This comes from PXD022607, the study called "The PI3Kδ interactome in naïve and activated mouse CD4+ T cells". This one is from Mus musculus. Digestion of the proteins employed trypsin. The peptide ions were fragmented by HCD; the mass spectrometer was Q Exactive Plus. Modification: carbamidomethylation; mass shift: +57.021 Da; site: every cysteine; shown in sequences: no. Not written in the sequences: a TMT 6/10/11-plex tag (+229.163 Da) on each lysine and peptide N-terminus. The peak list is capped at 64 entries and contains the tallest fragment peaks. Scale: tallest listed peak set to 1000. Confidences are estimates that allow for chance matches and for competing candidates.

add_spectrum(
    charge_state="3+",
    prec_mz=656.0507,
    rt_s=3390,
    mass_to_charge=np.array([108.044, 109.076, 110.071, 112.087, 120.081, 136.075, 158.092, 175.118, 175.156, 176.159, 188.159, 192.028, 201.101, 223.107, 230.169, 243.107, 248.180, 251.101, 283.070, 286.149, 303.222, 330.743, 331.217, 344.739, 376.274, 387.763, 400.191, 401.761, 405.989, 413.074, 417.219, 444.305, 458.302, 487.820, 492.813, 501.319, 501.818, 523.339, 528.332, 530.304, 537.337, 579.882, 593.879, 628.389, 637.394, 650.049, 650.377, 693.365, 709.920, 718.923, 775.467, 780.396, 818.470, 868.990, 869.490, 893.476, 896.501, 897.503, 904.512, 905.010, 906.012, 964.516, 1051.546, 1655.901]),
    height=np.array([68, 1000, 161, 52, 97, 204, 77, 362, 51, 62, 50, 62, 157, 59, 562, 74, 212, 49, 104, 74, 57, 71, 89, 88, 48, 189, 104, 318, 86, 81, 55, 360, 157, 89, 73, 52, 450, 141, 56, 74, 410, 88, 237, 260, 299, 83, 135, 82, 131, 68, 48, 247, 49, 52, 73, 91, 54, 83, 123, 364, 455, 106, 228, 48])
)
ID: TKNISAISYINQR, 0.99
PTMs: only the fixed ones
Formula: C81[13C]8H150N22[15N]2O25
Calculated monoisotopic mass: 1965.1413 Da
Bonds covered: 11 of 12
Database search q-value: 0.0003
Protein: RNA polymerase-associated protein RTF1 homolog (Rtf1, A2AQ19)
Neutral mass: 1965.130 Da
Identified fragments: 175.118 y1, 417.219 y3, 530.304 y4, 693.365 y5, 780.396 y6, 893.476 y7, 964.516 y8, 1051.546 y9, 818.470 y12^2+, 331.217 b1, 344.739 b2^2+, 401.761 b3^2+, 458.302 b4^2+, 501.818 b5^2+, 537.337 b6^2+, 593.879 b7^2+, 637.394 b8^2+, 718.923 b9^2+, 775.467 b10^2+, 158.092 y1-NH3, 286.149 y2-NH3, 400.191 y3-NH3, 492.813 b5-H2O^2+, 528.332 b6-H2O^2+, 628.389 b8-H2O^2+, 709.920 b9-H2O^2+, 303.222 a1, 650.049 p-H2O^3+, 650.377 p-NH3^3+, 223.107 int SY-CO, 243.107 int NQ, 251.101 int SY, 112.087 R-NH3 immonium, 136.075 Y immonium, 230.169 whole tag